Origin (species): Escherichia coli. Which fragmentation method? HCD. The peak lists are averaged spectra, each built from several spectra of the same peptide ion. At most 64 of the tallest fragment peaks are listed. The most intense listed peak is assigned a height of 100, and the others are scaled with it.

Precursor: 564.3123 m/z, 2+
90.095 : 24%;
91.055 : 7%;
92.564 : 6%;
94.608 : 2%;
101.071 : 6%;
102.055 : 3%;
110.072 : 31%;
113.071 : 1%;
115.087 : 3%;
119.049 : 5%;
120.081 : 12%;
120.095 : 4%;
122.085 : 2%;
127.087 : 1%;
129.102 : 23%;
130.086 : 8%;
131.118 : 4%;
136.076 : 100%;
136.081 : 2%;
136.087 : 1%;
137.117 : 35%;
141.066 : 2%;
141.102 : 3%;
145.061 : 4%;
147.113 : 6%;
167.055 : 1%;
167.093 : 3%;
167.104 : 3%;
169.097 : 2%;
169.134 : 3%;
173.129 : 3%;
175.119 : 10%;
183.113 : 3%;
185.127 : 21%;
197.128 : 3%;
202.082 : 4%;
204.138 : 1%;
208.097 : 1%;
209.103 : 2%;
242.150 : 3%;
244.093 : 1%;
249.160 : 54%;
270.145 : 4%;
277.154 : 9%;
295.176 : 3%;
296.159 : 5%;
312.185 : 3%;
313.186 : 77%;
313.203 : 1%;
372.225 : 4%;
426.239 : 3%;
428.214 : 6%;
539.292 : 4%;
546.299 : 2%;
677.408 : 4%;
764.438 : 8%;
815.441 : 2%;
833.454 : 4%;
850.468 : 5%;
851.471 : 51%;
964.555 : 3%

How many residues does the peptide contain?
9 residues.

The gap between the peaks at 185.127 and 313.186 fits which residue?
Between the peaks lies a gap of 128.059, matching glutamine (Q), for which the residue mass is 128.059.

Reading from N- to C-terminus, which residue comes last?
Arginine, i.e. R.

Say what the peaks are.
mz,ion
185.127,y1+ +R[+10.0083]
313.186,y2+ +Q
428.214,y3+ +D
677.408,y5+ +LK[+8.0142]
764.438,y6+ +S
851.471,y7+ +S
426.239,y7++
964.555,y8+ +I
277.154,b2+ +YI
815.441,b7+
295.176,y2-H2O+
296.159,y2-NH3+
833.454,y7-H2O+
249.160,a2+
244.093,internal-DQ
101.071,Q immonium
136.076,Y immonium

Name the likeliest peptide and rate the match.
* YISSLK[+8.0142]DQR[+10.0083] (prob. 99%)